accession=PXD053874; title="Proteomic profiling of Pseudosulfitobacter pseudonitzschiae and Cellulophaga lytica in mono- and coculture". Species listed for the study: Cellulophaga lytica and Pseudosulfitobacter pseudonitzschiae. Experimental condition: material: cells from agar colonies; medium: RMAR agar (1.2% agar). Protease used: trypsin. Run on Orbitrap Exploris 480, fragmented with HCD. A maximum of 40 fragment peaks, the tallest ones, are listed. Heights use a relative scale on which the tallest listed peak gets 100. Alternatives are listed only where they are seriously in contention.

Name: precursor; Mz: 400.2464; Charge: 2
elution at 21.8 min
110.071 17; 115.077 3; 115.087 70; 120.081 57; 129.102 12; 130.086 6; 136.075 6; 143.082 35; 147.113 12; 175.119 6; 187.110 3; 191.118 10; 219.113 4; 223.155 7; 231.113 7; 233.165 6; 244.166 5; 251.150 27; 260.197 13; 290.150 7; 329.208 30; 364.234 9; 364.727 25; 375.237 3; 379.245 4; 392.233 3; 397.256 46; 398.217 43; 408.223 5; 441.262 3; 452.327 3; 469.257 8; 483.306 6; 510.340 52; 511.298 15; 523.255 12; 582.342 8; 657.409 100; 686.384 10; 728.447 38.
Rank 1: AAFLHLK (near certain)
Modified residues: none; Calculated monoisotopic mass: 798.4752 Da; Backbone bonds with an ion: 6 of 6; Measured neutral mass: 798.478 Da; Order taken from the database: none
Peak assignments: Imm-H (110.071); a2 (115.087); Imm-F (120.081); y1-H2O (129.102); y1-NH3 (130.086); b2 (143.082); y1 (147.113); AF-CO internal (191.118); AF internal (219.113); LH-CO internal (223.155); LH internal (251.150); y2 (260.197); b3 (290.150); y5^2+ (329.208); LHL internal (364.234); y6^2+ (364.727); y3-H2O (379.245); y3 (397.256); FLH internal (398.217); AFLH internal (469.257); y4 (510.340); y5 (657.409); y6 (728.447)